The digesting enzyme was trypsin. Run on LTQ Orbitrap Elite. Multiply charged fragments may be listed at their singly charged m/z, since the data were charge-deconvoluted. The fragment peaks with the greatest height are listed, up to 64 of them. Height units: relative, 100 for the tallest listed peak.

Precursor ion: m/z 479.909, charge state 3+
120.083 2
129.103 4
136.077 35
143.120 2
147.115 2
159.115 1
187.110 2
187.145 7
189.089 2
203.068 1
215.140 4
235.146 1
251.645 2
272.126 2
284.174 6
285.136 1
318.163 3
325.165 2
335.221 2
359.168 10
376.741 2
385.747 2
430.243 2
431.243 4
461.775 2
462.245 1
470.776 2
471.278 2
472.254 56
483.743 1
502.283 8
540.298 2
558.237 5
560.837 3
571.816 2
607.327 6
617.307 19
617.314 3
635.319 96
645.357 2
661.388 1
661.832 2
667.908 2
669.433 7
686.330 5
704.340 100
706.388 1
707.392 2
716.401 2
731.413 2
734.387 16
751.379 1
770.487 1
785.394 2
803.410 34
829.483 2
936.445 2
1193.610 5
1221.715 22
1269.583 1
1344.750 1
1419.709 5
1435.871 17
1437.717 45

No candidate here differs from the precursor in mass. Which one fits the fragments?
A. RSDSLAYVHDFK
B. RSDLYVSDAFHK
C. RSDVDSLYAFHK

RSDLYVSDAFHK (B).

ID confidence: 99%
Annotation:
120.083 Imm-F
129.103 y1-18
136.077 Imm-Y
147.115 y1
159.115 int. VS-28
187.110 int. VS
203.068 int. SD
251.645 y4^2
284.174 y2
285.136 int. FH
318.163 b5^2
359.168 b3
431.243 y3
472.254 b4
483.743 y8^2
502.283 y4
607.327 a5
617.307 y5
635.319 b5
686.330 y6-18
704.340 y6
706.388 a6
734.387 b6
785.394 y7-18
803.410 y7
936.445 b8
1437.717 precursor